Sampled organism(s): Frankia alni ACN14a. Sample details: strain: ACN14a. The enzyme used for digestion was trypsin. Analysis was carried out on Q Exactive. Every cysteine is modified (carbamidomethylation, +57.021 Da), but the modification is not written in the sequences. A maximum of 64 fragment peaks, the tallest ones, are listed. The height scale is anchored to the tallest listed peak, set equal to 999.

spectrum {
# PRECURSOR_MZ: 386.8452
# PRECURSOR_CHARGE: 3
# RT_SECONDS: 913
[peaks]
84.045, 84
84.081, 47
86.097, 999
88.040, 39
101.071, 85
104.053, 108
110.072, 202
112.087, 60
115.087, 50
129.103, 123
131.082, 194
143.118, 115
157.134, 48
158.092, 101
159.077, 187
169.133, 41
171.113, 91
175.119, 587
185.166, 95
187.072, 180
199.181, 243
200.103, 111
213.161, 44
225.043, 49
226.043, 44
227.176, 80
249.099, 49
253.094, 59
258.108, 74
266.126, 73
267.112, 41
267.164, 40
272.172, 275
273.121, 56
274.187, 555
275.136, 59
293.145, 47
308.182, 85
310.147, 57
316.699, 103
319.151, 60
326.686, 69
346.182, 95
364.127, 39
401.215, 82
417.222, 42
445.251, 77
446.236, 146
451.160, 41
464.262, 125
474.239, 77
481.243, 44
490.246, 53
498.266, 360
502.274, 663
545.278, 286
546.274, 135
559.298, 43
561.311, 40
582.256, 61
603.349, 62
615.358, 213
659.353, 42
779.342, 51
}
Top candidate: IEHDSMGDVR (confidence 99%)
Modified residues: none
Elemental formula: C46H75N15O18S
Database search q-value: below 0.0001
Protein match: Fumarate hydratase class II (fumC, Q0RCP9)
Protein positions: 25-34
Species: Frankia alni
Order not shown by the fragments: I1-H3, D4-S5, G7-D8
Annotation:
* 84.045 = imm E-H2O
* 86.097 = imm L/I
* 88.040 = imm D
* 104.053 = imm M
* 110.072 = imm H
* 112.087 = imm R-NH3
* 158.092 = y1-NH3
* 175.119 = y1
* 274.187 = y2
* 446.236 = y4
* 582.256 = b5
* 779.342 = y7
Probably co-isolated: VVHQPVPPER, charge 3, m/z 386.55; its peaks: y3 401.215, b4 464.262, y4 498.266, b5 561.311